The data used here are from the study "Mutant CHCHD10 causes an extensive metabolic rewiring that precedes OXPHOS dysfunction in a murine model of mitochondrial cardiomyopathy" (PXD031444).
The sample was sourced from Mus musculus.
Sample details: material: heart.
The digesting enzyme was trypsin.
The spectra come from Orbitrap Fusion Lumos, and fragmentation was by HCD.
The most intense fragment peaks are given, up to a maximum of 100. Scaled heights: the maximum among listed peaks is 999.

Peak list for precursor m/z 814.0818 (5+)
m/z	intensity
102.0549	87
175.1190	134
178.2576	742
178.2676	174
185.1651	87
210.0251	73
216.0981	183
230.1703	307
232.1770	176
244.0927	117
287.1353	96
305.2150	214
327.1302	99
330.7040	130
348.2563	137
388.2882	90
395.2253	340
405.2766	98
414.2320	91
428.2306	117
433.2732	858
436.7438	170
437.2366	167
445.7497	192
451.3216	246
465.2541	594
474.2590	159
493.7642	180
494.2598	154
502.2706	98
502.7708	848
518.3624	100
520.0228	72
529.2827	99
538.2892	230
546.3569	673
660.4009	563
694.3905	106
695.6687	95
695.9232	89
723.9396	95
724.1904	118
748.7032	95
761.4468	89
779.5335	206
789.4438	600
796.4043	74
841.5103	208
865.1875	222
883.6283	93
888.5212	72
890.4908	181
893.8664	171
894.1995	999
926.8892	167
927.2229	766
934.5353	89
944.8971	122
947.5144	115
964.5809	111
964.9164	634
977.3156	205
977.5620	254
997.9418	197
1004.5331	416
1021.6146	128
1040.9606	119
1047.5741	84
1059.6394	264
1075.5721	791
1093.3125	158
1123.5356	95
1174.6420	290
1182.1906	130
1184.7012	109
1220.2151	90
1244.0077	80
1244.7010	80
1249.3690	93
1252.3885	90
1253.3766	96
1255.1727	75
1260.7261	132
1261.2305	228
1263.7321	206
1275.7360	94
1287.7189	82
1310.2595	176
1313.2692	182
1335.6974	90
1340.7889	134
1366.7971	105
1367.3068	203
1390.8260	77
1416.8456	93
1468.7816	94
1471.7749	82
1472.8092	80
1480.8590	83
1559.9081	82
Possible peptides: {"[TMTpro]-QLNETGGAVLVSAPIRPEEQDK[TMTpro]LEK[TMTpro]K[TMTpro]": 0.99}
Mods: a TMTpro tag on the N-terminus, a TMTpro tag on K22, a TMTpro tag on K25 and a TMTpro tag on K26 | Calculated monoisotopic mass: 4065.3580 Da | Mass error: +3.6 ppm | Cleavages seen: 16 of 25 | Source protein: Dystrophin (Dmd, P11531) | Neutral mass: 4065.373 Da
Annotated peaks:
  451.3216 y1+
  883.6283 y2+
  779.5335 y5++
  520.0228 y5+++
  841.5103 y13+++
  865.1875 y14+++
  1340.7889 y15++
  894.1995 y15+++
  927.2229 y16+++
  964.9164 y17+++
  997.9418 y18+++
  1021.6146 y19+++
  1059.6394 y21+++
  1093.3125 y22+++
  433.2732 b1+
  546.3569 b2+
  660.4009 b3+
  789.4438 b4+
  890.4908 b5+
  947.5144 b6+
  1004.5331 b7+
  1075.5721 b8+
  1174.6420 b9+
  1287.7189 b10+
  1255.1727 b21++
  405.2766 a1+
  518.3624 a2+
  761.4468 a4+
  1047.5741 a8+
  216.0981 internal-TGG
  244.0927 internal-NE
  287.1353 internal-TGGA
  102.0549 imm E
  305.2150 intact tag